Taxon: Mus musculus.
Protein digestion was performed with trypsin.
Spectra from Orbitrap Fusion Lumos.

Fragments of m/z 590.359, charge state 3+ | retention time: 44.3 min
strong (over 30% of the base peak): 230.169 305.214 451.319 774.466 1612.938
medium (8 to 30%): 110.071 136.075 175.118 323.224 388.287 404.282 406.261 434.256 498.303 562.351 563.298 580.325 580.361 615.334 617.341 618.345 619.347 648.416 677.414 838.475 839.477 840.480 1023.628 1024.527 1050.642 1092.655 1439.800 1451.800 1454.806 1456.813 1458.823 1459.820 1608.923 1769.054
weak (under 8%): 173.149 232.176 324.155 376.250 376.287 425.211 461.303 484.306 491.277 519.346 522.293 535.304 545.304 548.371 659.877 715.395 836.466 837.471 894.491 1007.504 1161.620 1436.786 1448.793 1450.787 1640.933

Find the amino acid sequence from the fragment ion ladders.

Given a precursor m/z of 590.359 and a charge of 3+, the neutral mass equals 1768.055 Da.

y ions in order from the C-terminus, measured from water plus a proton (19.018):
y1 451.319: +432.301 = K(+304.21)
y2 580.361: +129.042 = E
y3 677.414: +97.053 = P
y4 774.466: +97.052 = P
Taking the last y ion from MH+ leaves 994.60 = a stretch of undetermined residues

Reading the b ions from the N-terminus, with a proton (1.007) as the start:
b1 434.256: +433.249 = E with the terminal +304.21
b2 563.298: +129.042 = E
b4 1092.655: +529.357 = perhaps K(+304.21) + P (order unknown)
What is left from the last b ion to MH+ less water: 658.40 = a stretch of undetermined residues

From b 563.298, y 774.466 and the neutral mass: 432.31 = K(+304.21)

The assignment is (tmtpro)-EEK(tmtpro)PPEK(tmtpro), and calculation gives its mass as 1768.055 Da.

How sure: confident, 99%
Explained peaks: tag ion = 305.21, internal PPE = 324.16, a1 = 406.26, b1 = 434.26, y1 = 451.32, b3++ = 498.30, a2 = 535.30, y2-H2O = 562.35, b2 = 563.30, y2 = 580.36, b6++ = 659.88, y3 = 677.41, y4 = 774.47, b4 = 1092.66, precursor = 1769.05